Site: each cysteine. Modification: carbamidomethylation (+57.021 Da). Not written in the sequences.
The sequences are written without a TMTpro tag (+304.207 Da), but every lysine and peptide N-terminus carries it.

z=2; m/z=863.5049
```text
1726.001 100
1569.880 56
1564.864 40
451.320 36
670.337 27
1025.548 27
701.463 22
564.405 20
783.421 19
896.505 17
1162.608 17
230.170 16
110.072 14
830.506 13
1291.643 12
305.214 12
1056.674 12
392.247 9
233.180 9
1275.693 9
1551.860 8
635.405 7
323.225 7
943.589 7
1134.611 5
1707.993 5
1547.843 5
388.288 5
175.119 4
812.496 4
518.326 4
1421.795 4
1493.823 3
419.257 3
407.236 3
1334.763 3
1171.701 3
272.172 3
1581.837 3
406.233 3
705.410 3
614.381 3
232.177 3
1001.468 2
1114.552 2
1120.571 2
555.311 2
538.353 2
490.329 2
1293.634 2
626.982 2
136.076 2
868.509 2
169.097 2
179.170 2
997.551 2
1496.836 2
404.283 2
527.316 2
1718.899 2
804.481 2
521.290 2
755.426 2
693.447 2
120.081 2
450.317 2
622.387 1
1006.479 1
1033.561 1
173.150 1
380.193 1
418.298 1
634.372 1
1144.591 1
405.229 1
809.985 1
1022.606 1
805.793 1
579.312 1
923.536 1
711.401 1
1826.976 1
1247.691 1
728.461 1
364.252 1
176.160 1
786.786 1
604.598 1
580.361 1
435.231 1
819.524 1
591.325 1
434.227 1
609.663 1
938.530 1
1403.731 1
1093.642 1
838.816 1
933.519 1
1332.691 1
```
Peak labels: 451.32: y_1+ +K; 564.41: y_2+ +L; 701.46: y_3+ +H; 830.51: y_4+ +E; 943.59: y_5+ +I; 1056.67: y_6+ +L; 1171.70: y_7+ +D; 1334.76: y_8+ +Y; 392.25: b_1+ +S; 555.31: b_2+ +Y; 670.34: b_3+ +D; 783.42: b_4+ +L; 896.51: b_5+ +I; 1025.55: b_6+ +E; 1162.61: b_7+ +H; 1275.69: b_8+ +L; 812.50: y_4-H2O+; 1144.59: b_7-H2O+; 364.25: a_1+; 527.32: a_2+; 755.43: a_4+; 868.51: a_5+; 997.55: a_6+; 1134.61: a_7+; 1247.69: a_8+; 1726.00: prec+; 380.19: int. IEH; 110.07: H immonium; 136.08: Y immonium; 305.21: intact tag
Call: SYDLIEHLK, probability 99%
Modifications: only the fixed ones | Theoretical neutral mass: 1724.9958 Da | Precursor mass error: -0.3 ppm | Source protein: Heparin cofactor 2 (SERPIND1, A0A9F2R8N1) | Position in protein: 398-406 | Protein's organism: Python bivittatus | Precursor neutral mass: 1724.995 Da

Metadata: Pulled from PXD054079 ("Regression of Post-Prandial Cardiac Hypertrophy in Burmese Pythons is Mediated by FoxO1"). This sample is of Python bivittatus origin. Sample conditions: material: heart ventricle tissue; mixed: pooled feeding timepoints (TMT multiplex). The proteins underwent trypsin digestion. MS instrument: Q Exactive HF-X. Fragments with a clear isotope pattern were recalculated as singly charged ions.